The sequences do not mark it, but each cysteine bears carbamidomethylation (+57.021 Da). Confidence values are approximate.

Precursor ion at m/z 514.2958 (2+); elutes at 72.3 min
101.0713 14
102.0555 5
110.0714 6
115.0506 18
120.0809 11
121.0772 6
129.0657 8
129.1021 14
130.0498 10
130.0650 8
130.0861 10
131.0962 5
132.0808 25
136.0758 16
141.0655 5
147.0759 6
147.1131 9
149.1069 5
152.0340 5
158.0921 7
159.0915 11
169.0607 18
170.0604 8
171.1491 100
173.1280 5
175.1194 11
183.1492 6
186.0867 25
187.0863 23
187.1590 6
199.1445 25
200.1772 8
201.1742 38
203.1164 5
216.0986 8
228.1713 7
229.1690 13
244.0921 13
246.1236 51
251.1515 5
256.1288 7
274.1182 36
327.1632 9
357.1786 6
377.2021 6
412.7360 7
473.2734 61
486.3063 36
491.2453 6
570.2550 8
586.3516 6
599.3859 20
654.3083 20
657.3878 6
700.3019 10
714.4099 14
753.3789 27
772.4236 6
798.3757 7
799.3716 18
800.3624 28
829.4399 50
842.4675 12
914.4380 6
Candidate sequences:
* VVGDAIPSAAK: confident, 99%
Formula: C45H78N12O15
Intensity explained: 32%
Source protein: Aminopeptidase (LOC112296078, A9TQY2)
Observed mass: 1026.577 Da
Order not fixed by the main ion series: P7-A10
Fragment matches:
- y1-18, 129.10
- y1-17, 130.09
- y1, 147.11
- a2, 171.15
- b2, 199.14
- a3, 228.17
- int GDA, 244.09
- int PSA, 256.13
- int GDAI, 357.18
- y5, 473.27
- y6, 586.35
- y7, 657.39
- y8, 772.42
- y9, 829.44

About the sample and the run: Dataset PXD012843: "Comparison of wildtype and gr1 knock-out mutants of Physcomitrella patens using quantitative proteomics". Sample from Physcomitrium patens. Conditions of this sample: material: protonema; treatment: low light; mixed genotypes: wild type background (plastid roGFP2 sensor line) and gr1 knockout. Enzyme used for proteolysis: trypsin. Note that the data were acquired on Q Exactive with HCD fragmentation.